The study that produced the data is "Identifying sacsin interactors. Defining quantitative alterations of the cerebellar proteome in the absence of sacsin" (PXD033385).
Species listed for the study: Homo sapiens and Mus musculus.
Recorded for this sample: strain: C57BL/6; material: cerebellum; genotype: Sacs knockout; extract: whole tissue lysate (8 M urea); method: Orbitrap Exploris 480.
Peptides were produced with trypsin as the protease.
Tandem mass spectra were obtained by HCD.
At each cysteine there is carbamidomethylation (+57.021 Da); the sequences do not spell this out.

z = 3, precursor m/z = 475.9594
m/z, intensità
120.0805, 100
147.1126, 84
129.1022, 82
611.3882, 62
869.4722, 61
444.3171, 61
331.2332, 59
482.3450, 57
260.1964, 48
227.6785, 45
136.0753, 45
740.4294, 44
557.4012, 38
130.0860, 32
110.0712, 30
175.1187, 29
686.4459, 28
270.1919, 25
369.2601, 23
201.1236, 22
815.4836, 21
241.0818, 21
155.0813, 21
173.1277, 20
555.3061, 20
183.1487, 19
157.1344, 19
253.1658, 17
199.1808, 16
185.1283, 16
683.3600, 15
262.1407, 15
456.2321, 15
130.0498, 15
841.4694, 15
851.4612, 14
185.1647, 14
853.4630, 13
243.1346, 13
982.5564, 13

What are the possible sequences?
LRVLEEELLALK 99%

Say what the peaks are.
y1-H2O at 129.10; y1-NH3 at 130.09; y1 at 147.11; internal-LA-CO at 157.13; internal-LA at 185.13; internal-LE at 243.13; b2-NH3 at 253.17; y2 at 260.20; b2 at 270.19; y3 at 331.23; b3 at 369.26; y4 at 444.32; b4 at 482.35; y5 at 557.40; b5 at 611.39; y6 at 686.45; b6 at 740.43; y7 at 815.48; b7-H2O at 851.46; b7 at 869.47; b8 at 982.56

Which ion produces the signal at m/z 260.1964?
The ion observed at m/z 260.1964 is y2. It represents the last 2 residues (LK), charge 1+.

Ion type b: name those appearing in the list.
b2, b3, b4, b5, b6, b7 and b8.

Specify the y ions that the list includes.
y1, y2, y3, y4, y5, y6 and y7.

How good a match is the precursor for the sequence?
Referenced to the computed m/z of 475.9607, the error is -2.7 ppm.